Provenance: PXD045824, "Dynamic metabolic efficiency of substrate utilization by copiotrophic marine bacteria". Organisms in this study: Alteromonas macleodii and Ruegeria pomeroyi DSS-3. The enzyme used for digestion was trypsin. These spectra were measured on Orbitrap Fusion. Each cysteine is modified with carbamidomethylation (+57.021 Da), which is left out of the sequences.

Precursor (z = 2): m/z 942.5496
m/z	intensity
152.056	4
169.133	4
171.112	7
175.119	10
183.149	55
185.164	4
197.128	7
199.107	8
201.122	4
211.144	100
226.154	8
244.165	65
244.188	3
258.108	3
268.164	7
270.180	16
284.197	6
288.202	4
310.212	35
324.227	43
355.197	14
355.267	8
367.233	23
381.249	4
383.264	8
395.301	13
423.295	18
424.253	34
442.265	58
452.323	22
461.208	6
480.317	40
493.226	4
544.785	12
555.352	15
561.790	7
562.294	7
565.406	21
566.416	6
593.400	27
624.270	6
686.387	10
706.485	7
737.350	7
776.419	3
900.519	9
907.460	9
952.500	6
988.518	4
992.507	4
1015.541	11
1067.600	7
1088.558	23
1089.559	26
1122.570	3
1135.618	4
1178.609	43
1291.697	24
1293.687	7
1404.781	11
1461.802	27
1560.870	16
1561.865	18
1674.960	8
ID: LPIVGLIYDTIMIPTPK
Posterior probability: 0.99
Mods: none
Calculated monoisotopic mass: 1883.0842 Da
Error: +0.2 ppm
Explained intensity: 78%
From protein: Cytochrome b (petB, Q5LX55)
Position in protein: 23-39
Protein's organism: Ruegeria pomeroyi
Residues the ladder does not order: L1-P2, T10-I11, P14-T15, P16-K17
Assigned peaks: 171.112 = internal GL, 183.149 = a2, 199.107 = internal PT, 211.144 = b2, 226.154 = y2-H2O, 244.165 = y2, 270.180 = internal IVG, 284.197 = internal GLI, 310.212 = internal PIV, 324.227 = b3, 367.233 = internal PIVG, 383.264 = internal IVGL, 395.301 = a4, 423.295 = b4, 424.253 = y4-H2O, 442.265 = y4, 452.323 = a5, 461.208 = internal DTIM, 480.317 = b5, 493.226 = internal IYDT, 555.352 = y5, 565.406 = a6, 593.400 = b6, 686.387 = y6, 706.485 = b7, 900.519 = y8, 1015.541 = y9, 1178.609 = y10, 1291.697 = y11, 1404.781 = y12, 1461.802 = y13, 1560.870 = y14, 1561.865 = y14 iso1